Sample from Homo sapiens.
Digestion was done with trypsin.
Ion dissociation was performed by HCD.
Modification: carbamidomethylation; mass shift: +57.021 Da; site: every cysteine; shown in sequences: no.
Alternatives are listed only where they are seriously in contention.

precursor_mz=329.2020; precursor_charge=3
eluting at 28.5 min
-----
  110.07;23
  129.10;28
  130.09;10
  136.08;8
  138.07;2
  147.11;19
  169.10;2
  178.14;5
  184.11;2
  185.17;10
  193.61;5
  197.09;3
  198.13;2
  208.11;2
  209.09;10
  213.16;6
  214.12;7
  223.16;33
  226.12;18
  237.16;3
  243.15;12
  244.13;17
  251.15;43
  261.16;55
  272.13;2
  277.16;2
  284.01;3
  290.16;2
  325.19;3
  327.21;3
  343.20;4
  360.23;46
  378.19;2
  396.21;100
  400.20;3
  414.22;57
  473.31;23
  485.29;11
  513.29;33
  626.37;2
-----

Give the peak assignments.
396.21 (b3-H2O+); 414.22 (b3+); 261.16 (y2+); 360.23 (y3+); 251.15 (b2+); 513.29 (b4+); 223.16 (a2+); 129.10 (y1-H2O+); 473.31 (y4+); 110.07 (immonium H); 147.11 (y1+); 244.13 (y2-NH3+); 243.15 (y2-H2O+); 485.29 (a4+); 185.17 (internal-VL-CO); 130.09 (y1-NH3+); 136.08 (immonium Y); 214.12 (internal-VN); 213.16 (internal-VL); 343.20 (y3-NH3+); 237.16 (y4++); 327.21 (internal-LVN); 277.16 (internal-IY); 626.37 (b5+)

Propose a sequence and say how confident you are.
HIYVLVNK
Confidence: confident